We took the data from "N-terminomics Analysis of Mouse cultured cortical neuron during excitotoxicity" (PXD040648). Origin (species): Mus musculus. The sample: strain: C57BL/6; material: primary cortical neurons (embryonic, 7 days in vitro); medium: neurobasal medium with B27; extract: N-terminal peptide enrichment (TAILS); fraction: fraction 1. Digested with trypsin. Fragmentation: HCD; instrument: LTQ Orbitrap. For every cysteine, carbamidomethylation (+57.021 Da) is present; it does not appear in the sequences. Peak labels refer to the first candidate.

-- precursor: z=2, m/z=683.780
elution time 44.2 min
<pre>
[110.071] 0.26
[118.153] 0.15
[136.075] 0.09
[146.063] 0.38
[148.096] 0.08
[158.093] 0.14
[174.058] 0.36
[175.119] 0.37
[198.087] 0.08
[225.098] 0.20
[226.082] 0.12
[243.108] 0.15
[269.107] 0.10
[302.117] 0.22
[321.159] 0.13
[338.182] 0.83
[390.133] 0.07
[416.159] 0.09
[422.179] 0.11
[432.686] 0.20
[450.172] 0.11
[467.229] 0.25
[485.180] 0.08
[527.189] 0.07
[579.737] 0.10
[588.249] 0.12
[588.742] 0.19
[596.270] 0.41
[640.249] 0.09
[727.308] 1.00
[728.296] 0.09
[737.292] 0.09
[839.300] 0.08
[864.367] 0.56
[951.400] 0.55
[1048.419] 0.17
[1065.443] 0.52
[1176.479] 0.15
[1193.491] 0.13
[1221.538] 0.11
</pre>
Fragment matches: 175.119 = y1, 338.182 = y2, 467.229 = y3, 596.270 = y4, 727.308 = y5, 864.367 = y6, 432.686 = y6++, 951.400 = y7, 1065.443 = y8, 1193.491 = y9, 174.058 = b1, 302.117 = b2, 416.159 = b3, 640.249 = b5, 158.093 = y1-NH3, 321.159 = y2-NH3, 1048.419 = y8-NH3, 1176.479 = y9-NH3, 588.249 = y9-H2O++, 588.742 = y9-NH3++, 485.180 = b4-H2O, 146.063 = a1, 225.098 = internal-SH, 243.108 = internal-QN, 269.107 = internal-HM, 390.133 = internal-MEE, 527.189 = internal-HMEE, 110.071 = immonium H, 136.075 = immonium Y
Sequences that fit:
1. [+42.0106]-MQNSHMEEYR | 0.99
Theoretical neutral mass: 1365.5442 Da
Intensity explained: 88%
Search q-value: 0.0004
Protein: Pre-mRNA-processing factor 39 (Prpf39, Q8K2Z2)
Precursor neutral mass: 1365.545 Da
Order not shown by the fragments: none